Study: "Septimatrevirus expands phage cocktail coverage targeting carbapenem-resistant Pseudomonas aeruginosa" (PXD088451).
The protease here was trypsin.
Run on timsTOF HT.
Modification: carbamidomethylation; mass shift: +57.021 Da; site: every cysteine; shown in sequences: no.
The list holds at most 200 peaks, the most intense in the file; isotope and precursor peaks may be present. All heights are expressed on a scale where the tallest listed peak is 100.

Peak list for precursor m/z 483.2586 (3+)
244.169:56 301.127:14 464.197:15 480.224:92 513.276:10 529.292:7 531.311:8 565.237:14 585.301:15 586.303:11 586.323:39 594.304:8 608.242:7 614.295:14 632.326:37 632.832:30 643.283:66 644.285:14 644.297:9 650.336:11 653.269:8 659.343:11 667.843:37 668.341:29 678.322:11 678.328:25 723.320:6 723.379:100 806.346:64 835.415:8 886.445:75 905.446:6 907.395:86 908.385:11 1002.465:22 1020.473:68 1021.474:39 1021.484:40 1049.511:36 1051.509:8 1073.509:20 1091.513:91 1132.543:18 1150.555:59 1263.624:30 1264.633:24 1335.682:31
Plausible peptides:
1. LALTYYHGGLDPK | 0.99
Molecular formula: C68H102N16O19
Mass error: +2.2 ppm
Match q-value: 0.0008
From protein: Internal (Core) protein (A0A6M4B765)
Neutral mass: 1446.754 Da
Residues whose order the peaks leave open: G9-D11, P12-K13
Interpreted peaks: 723.379: y7, 886.445: y8, 1150.555: y10, 244.169: y2, 586.323: y6, 632.326: y11^2, 667.843: y12^2, 1049.511: y9, 632.832: y11^2 13C, 1263.624: y11, 668.341: y12^2 13C, 1264.633: y11 13C, 1132.543: y10-H2O, 464.197: int YYH, 529.292: y5